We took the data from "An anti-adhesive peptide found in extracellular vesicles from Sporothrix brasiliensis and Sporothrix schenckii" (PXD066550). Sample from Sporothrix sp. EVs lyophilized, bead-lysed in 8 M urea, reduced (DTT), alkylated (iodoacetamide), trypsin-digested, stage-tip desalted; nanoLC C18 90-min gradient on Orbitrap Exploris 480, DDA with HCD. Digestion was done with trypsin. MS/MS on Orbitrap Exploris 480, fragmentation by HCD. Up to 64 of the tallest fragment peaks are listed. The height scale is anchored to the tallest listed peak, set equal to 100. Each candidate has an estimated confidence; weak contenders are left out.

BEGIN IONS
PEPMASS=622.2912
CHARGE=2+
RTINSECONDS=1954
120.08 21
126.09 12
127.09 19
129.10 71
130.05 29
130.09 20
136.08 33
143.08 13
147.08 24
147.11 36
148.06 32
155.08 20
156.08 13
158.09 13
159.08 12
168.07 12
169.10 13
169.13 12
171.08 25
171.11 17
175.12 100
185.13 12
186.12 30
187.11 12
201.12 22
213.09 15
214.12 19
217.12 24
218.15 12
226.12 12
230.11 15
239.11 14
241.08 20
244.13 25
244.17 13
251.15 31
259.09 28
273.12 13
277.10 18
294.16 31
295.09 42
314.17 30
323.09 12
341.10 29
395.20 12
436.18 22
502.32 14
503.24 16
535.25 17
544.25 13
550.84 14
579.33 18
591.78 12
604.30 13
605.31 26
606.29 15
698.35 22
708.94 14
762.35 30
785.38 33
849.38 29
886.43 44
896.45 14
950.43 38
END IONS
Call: (+43.01)-LHTSPEDM(+15.99)VR, 85%
Chemical formula: C50H82N16O19S
Calculated monoisotopic mass: 1242.5663 Da
Precursor mass error: +1.3 ppm
Matched intensity: 30%
Bond coverage: 5 of 9
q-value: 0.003
From protein: Branched-chain-amino-acid aminotransferase (SEUCBS140593_006455, A0ABP0C689)
Observed mass: 1242.568 Da
Fragment matches:
129.10 a1+
158.09 y1-NH3+
175.12 y1+
294.16 b2+
395.20 b3+
544.25 y9++
698.35 y6-CH4SO+
762.35 y6+
785.38 y7-CH4SO+
849.38 y7+
886.43 y8-CH4SO+
950.43 y8+